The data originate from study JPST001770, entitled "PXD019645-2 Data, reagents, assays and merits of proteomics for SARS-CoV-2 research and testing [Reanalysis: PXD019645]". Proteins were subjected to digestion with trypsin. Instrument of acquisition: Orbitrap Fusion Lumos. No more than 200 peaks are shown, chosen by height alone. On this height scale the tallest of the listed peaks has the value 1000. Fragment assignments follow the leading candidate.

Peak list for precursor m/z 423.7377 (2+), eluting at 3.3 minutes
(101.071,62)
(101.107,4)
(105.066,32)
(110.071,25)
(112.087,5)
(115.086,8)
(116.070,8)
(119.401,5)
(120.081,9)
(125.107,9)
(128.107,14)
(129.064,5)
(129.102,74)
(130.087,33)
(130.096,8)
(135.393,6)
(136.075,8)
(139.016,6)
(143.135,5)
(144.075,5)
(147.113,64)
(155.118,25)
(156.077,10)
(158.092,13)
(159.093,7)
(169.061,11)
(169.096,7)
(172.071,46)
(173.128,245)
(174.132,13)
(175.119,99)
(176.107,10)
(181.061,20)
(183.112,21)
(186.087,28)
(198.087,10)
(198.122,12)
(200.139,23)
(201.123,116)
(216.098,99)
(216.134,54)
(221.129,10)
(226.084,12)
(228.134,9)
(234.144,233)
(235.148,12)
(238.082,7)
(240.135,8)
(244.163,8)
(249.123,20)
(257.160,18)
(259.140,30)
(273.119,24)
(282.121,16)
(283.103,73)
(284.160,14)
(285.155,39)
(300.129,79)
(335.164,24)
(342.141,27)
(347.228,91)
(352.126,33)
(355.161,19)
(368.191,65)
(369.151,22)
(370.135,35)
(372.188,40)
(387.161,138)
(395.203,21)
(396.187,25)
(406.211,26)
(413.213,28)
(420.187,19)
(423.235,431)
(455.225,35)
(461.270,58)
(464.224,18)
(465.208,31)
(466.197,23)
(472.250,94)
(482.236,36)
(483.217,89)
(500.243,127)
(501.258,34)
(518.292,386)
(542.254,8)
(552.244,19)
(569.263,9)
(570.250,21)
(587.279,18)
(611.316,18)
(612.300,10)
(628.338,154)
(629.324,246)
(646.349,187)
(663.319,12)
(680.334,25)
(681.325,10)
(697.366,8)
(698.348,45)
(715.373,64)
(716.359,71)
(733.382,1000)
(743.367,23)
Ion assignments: {"101.071": "imm Q", "101.107": "imm K", "129.102": "y1-18", "130.087": "y1-17", "144.075": "internal-GN-28", "147.113": "y1", "158.092": "internal-QG-28", "172.071": "internal-GN", "173.128": "a2", "174.132": "a2 iso1", "183.112": "b2-18", "186.087": "internal-QG", "198.087": "internal-SQ-18", "200.139": "internal-NI-28", "201.123": "b2", "216.098": "internal-SQ", "216.134": "y2-18", "228.134": "internal-NI", "234.144": "y2", "235.148": "y2 iso1", "273.119": "internal-SQG", "285.155": "internal-GNI", "300.129": "internal-QGN", "347.228": "y3", "368.191": "b4-18", "372.188": "internal-GNIS", "387.161": "internal-SQGN", "413.213": "internal-QGNI", "461.270": "y4", "472.250": "a5", "482.236": "b5-18", "483.217": "b5-17", "500.243": "b5", "518.292": "y5", "628.338": "y6-18", "629.324": "y6-17", "646.349": "y6", "715.373": "y7-18", "716.359": "y7-17", "733.382": "y7"}
Assignment: ISQGNISK
Confidence in the match: near certain
PTMs: none
Chemical formula: C35H63N11O13
Calculated monoisotopic mass: 845.4607 Da
Precursor error: +0.2 ppm
Explained intensity: 72%
Backbone bonds with an ion: 7 of 7
Precursor neutral mass: 845.461 Da
Residues the ladder does not order: none